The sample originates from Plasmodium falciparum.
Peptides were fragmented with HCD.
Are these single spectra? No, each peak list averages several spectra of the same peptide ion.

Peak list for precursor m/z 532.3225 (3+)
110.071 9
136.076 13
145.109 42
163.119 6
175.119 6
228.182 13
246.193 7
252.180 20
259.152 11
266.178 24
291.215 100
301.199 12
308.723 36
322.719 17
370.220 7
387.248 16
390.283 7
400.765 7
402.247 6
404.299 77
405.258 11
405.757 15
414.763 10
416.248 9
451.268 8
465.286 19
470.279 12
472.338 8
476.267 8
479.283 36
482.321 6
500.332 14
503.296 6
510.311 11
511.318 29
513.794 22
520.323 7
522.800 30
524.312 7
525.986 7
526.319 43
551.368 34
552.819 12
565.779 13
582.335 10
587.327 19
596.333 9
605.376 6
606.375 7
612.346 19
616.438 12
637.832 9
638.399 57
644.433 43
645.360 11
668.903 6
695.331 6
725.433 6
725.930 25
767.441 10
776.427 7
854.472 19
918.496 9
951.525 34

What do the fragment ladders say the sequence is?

The precursor at m/z 532.3225 with charge 3+ has a neutral mass of 1593.946 Da.

In the y series, reading runs from the C-terminus and begins at water plus a proton (19.018):
y1 291.215: +272.197 = K(+144.10)
y2 404.299: +113.084 = L/I
y3 551.368: +147.069 = F
y4 638.399: +87.031 = S
y5 767.441: +129.042 = E
y6 854.472: +87.031 = S
y7 951.525: +97.053 = P
What remains between the final y ion and the whole peptide (MH+)? 643.43 = unidentified residues

Stepping through the b ions from the N-terminus, beginning from a proton (1.007):
b1 259.152: +258.145 = N with the terminal +144.10
b3 644.433: +385.281 = a mass that would fit K(+144.10) + L/I

Reading, N- to C-terminus: [+144.1021]-N{385.281}PSESFLK[+144.1021] (unresolved stretches are given as masses). Read L as L or I.

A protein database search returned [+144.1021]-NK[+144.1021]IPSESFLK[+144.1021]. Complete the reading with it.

K[+144.1021]I accounts for the 385.281 gap (calc. 385.281).
Total: 1593.946 Da calculated, 1593.946 Da from the precursor.

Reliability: confident, 99%
Labelled peaks: y1 (291.215); y2 (404.299); y3 (551.368); y4 (638.399); y5 (767.441); y6 (854.472); y7 (951.525); y7++ (476.267); y9++ (668.903); b1 (259.152); b2++ (266.178); b3 (644.433); b3++ (322.719); b5++ (414.763); b6++ (479.283); b7++ (522.800); b8++ (596.333); b5-H2O++ (405.757); b6-H2O++ (470.279); b7-H2O++ (513.794); b8-H2O++ (587.327); a3 (616.438); precursor-H2O+++ (526.319); whole tag (145.109)